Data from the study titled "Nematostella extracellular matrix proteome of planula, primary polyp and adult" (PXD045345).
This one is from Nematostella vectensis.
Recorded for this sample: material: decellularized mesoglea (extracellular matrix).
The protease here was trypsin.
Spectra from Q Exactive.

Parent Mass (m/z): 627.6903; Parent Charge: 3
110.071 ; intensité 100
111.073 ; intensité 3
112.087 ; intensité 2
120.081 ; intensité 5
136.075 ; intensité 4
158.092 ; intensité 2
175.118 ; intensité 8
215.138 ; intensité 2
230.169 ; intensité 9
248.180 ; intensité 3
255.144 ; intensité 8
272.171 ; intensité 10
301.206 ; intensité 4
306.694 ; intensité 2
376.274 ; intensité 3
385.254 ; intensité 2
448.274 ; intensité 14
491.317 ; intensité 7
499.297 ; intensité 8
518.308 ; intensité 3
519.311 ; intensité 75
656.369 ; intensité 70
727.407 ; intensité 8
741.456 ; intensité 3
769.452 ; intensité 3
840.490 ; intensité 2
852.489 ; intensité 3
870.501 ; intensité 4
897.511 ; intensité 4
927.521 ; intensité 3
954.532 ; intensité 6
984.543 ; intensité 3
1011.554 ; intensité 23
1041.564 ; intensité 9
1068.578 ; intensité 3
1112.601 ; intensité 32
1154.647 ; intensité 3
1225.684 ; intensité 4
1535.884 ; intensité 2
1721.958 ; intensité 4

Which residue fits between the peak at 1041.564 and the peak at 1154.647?
The residue mass of leucine or isoleucine (L/I) is 113.084, which matches the gap of 113.083.

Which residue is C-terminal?
It is arginine (R).

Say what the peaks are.
H immonium (110.07) | H immonium iso1 (111.07) | R-NH3 immonium (112.09) | F immonium (120.08) | y1-NH3 (158.09) | y1 (175.12) | internal IT (215.14) | whole tag (230.17) | y2-NH3 (255.14) | y2 (272.17) | b1 (301.21) | y3 (385.25) | b2 (448.27) | a3 (491.32) | y4 (499.30) | b3 (519.31) | b4 (656.37) | y6 (727.41) | a5 (741.46) | b5 (769.45) | y7 (840.49) | b6-H2O (852.49) | b6 (870.50) | y8 (897.51) | b7 (927.52) | y9 (954.53) | b8 (984.54) | y10 (1011.55) | b9 (1041.56) | y11 (1112.60) | b10 (1154.65) | y12 (1225.68)

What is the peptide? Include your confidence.
[TMT6plex]-AFAHITGGGLVENIPR - secure

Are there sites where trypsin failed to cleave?
No missed sites.

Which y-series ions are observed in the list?
y1, y2, y3, y4, y6, y7, y8, y9, y10, y11 and y12.

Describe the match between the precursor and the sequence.
Compared with the calculated m/z (627.6897), the error amounts to +1.0 ppm.